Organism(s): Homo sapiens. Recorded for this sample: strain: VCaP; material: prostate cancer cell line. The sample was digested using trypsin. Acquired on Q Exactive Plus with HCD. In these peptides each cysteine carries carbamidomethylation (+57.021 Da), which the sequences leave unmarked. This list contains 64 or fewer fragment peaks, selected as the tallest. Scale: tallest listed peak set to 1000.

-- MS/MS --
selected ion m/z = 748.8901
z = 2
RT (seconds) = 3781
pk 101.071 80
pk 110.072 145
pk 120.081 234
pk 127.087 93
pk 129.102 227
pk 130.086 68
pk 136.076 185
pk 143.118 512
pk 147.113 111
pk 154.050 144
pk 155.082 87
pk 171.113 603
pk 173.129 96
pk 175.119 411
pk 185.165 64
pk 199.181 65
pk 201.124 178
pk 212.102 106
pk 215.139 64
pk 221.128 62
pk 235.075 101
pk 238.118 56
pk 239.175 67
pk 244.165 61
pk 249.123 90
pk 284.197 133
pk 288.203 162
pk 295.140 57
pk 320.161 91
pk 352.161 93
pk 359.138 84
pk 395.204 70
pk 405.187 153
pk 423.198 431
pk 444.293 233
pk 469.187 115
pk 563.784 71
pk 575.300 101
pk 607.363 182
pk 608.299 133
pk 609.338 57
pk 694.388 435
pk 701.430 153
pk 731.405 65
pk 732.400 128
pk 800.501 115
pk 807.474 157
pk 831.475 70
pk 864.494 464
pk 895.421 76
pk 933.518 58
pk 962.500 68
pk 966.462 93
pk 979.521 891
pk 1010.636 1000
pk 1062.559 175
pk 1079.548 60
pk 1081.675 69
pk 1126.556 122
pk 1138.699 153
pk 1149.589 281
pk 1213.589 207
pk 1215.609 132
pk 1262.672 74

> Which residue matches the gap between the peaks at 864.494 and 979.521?
Taking the difference yields 115.027, in agreement with asparagine (N) with deamidation, residue mass 115.027.

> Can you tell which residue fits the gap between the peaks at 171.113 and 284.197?
Taking the difference yields 113.084, in agreement with leucine or isoleucine (L/I), residue mass 113.084.

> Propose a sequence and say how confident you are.
AVLSM[Oxidation]N[Deamidated]GLSYGVIR
Assignment confidence: confident

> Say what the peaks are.
  175.12 y(1)
  288.20 y(2)
  444.29 y(4)
  694.39 y(6)
  807.47 y(7)
  864.49 y(8)
  979.52 y(9)
  1126.56 y(10)
  563.78 y(10)^2
  1213.59 y(11)
  171.11 b(2)
  284.20 b(3)
  962.50 y(9)-NH3
  1062.56 y(10)-CH4SO
  1149.59 y(11)-CH4SO
  1262.67 y(12)-CH4SO
  143.12 a(2)
  173.13 internal LS-CO
  201.12 internal LS
  235.08 internal SM[Oxidation]
  320.16 internal YGV
  136.08 immonium Y

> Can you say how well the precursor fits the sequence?
Error in ppm: -3.2 (calculated m/z 748.8925).

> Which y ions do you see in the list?
y1, y2, y4, y6, y7, y8, y9, y10 and y11.

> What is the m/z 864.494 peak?
The peak at m/z 864.494 is y(8): the last 8 residues (GLSYGVIR), charge 1+.